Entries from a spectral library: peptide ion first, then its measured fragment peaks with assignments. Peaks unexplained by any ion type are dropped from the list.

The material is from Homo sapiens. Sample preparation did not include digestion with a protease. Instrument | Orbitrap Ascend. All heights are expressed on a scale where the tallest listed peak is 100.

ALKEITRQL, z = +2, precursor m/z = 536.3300
* 157.134: 7 a2
* 242.151: 17 y2-H2O
* 442.267: 8 b4
* 500.810: 6 y8(2+)
* 517.311: 14 y4
* 630.394: 29 y5
* 759.435: 55 y6
* 887.535: 100 y7
Chance of being right: 0.99

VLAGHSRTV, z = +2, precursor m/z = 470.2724
* 110.071: 2 immonium H
* 185.165: 21 a2
* 213.160: 7 b2
* 291.161: 1 y5-H2O(2+)
* 462.267: 9 y4
* 599.326: 15 y5
* 638.337: 1 y6-H2O
* 656.348: 29 y6
* 709.377: 4 y7-H2O
* 710.363: 2 y7-NH3
* 727.385: 100 y7
* 822.459: 3 b8
* 840.470: 38 y8
* 939.537: 47 p
Chance of being right: 0.99

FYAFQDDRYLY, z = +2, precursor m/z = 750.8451
* 120.081: 38 immonium F
* 136.076: 41 immonium Y
* 283.144: 61 a2
* 311.140: 25 b2
* 382.176: 20 b3
* 729.360: 14 y5
* 844.381: 21 y6
* 954.435: 25 y7-H2O
* 972.444: 37 y7
* 1119.510: 57 y8
* 1178.530: 14 a9
* 1190.550: 100 y9
* 1206.522: 15 b9
* 1319.606: 8 b10
Chance of being right: 0.99

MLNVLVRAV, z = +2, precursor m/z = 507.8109
* 217.137: 52 a2
* 245.132: 12 b2
* 327.202: 9 int(LNV)
* 345.225: 8 y3
* 359.175: 17 b3
* 444.293: 22 y4
* 458.243: 4 b4
* 557.377: 50 y5
* 656.446: 27 y6
* 753.463: 4 y7-NH3
* 770.489: 100 y7
* 883.574: 16 y8
Chance of being right: 0.99

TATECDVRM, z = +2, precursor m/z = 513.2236
* 145.097: 38 a2
* 150.058: 15 y1
* 173.092: 16 b2
* 203.103: 9 int(TE-CO)
* 231.098: 7 int(TE)
* 306.160: 6 y2
* 405.228: 42 y3
* 418.175: 8 y7-H2O(2+)
* 453.693: 8 y8-H2O(2+)
* 623.264: 28 y5
* 752.310: 34 y6
* 853.354: 100 y7
Chance of being right: 0.99

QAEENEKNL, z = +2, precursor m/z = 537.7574
* 246.145: 28 y2
* 312.119: 24 b3-NH3
* 374.240: 22 y3
* 463.205: 37 b8-H2O(2+)
* 554.222: 21 b5-H2O
* 683.265: 43 b6-H2O
* 684.252: 35 b6-NH3
* 746.370: 20 y6
* 811.360: 91 b7-H2O
* 857.410: 60 y7-H2O
* 875.413: 42 y7
* 926.387: 100 b8-NH3
* 943.415: 55 b8
Chance of being right: 0.99